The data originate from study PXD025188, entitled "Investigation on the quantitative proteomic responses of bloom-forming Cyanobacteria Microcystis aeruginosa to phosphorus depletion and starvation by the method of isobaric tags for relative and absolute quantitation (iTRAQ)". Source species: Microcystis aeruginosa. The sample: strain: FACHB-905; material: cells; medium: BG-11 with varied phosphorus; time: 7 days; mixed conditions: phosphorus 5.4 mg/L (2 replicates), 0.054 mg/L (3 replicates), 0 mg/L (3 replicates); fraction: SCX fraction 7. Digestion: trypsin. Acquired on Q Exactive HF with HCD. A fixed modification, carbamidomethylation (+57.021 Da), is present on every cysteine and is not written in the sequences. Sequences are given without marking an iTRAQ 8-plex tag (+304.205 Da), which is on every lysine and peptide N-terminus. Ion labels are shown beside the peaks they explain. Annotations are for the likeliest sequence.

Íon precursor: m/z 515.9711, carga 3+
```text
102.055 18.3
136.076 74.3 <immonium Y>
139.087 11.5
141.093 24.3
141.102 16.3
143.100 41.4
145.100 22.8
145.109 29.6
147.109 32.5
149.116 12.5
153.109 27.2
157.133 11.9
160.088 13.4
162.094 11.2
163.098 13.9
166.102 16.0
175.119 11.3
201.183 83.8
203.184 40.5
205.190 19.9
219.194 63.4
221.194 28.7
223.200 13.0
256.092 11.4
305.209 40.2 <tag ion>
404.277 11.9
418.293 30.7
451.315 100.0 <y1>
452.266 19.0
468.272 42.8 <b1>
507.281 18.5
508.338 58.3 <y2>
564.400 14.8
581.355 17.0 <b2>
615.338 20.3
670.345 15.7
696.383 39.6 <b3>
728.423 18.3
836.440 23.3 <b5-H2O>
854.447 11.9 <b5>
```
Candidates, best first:
1. YLDASALGK (confident)
Modified residues: only the fixed ones
Calculated mass: 1544.9024 Da
Explained intensity: 36%
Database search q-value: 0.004
Protein match: Allophycocyanin beta subunit (apcB, B0JRU8)
Residues: 18-26
Order taken from the database: A4-S5, A6-L7